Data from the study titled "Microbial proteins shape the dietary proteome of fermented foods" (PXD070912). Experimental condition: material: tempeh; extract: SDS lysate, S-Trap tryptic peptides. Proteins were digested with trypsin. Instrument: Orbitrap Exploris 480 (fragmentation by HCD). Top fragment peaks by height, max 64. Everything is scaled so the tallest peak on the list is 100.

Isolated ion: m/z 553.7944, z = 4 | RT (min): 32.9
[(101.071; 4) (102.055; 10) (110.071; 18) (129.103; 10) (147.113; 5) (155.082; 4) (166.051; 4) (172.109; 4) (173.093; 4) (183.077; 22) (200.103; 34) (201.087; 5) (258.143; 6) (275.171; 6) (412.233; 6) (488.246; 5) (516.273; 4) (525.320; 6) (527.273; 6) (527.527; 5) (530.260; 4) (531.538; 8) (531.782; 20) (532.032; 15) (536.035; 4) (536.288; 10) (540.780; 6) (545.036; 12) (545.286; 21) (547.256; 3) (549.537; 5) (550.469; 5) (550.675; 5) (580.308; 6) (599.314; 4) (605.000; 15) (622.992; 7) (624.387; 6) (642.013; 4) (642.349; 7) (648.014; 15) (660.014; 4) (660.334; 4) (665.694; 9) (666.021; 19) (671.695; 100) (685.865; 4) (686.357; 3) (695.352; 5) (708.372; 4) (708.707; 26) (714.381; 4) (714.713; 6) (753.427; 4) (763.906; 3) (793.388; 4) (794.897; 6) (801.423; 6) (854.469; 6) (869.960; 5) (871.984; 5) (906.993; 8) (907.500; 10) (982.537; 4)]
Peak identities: imm Q = 101.071, imm E = 102.055, imm H = 110.071, y1-H2O = 129.103, y1 = 147.113, internal-PG = 155.082, a2 = 172.109, internal-AT = 173.093, b2-NH3 = 183.077, b2 = 200.103, internal-AE = 201.087, y2-NH3 = 258.143, y2 = 275.171, y3 = 412.233, y4 = 525.320, b16^3 = 530.260, y20^4 = 536.035, precursor-NH3^4 = 549.537, y11-NH3^2 = 580.308, y17^3 = 605.000, y5 = 624.387, y18^3 = 648.014, y19^3 = 671.695, y13^2 = 685.865, b7 = 686.357, y20^3 = 714.381, y20^3 M+1 = 714.713, y6 = 753.427, y14^2 = 763.906, b16^2 = 794.897, y7 = 854.469, y17^2 = 906.993, y8-H2O = 907.500, y9 = 982.537
Top hit: AQAEASKRPPGHGATEVLHQK
Confidence: 99%
Other possibilities: -
Formula: C94H154N32O30 | Theoretical neutral mass: 2211.1509 Da | Precursor error: -1.1 ppm | Explained intensity: 60% | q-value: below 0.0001 | Observed mass: 2211.148 Da | Residues whose order the peaks leave open: A5-K7, P9-H12, G13-A14